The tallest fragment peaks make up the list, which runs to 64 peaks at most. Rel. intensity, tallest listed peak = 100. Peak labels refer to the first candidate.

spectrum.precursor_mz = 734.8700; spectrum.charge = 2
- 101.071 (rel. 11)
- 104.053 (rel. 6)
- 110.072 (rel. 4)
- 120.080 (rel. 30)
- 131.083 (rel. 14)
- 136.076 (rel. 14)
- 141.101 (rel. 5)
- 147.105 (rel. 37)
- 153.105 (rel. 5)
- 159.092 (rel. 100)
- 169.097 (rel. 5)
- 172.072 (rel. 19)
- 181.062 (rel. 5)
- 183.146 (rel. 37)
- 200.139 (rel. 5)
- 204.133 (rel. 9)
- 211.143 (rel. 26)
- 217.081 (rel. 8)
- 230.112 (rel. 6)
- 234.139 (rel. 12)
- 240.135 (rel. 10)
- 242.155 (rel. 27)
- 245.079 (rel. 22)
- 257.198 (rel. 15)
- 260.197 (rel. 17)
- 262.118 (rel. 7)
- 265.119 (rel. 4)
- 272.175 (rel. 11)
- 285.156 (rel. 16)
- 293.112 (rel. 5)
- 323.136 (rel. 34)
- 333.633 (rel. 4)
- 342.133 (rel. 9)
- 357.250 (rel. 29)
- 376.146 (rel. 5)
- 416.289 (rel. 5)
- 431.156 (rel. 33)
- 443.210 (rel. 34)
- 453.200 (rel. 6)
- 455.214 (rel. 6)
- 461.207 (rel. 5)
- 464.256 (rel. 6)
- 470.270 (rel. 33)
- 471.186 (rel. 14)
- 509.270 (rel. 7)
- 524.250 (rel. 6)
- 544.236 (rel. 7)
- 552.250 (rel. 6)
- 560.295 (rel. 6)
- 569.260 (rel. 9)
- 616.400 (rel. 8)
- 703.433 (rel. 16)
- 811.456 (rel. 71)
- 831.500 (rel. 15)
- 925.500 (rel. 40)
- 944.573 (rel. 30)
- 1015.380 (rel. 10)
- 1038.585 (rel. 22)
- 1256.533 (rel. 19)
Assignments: 260.197: y2 | 357.250: y3 | 811.456: y7 | 925.500: y8 | 1038.585: y9 | 245.079: b2 | 431.156: b3 | 544.236: b4 | 217.081: a2 | 455.214: internal-PEDL | 159.092: imm W
Candidate peptides:
1) DEWLNPEDLPIK, probability 0.99
Modified residues: none
Monoisotopic mass: 1467.7246 Da
Precursor mass error: +0.6 ppm
Precursor neutral mass: 1467.725 Da

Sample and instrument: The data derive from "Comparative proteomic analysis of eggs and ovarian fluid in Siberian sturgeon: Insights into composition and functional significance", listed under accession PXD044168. Taxonomy: Acipenser baerii. Digestion enzyme: trypsin. Analysis was carried out on Orbitrap Exploris 480.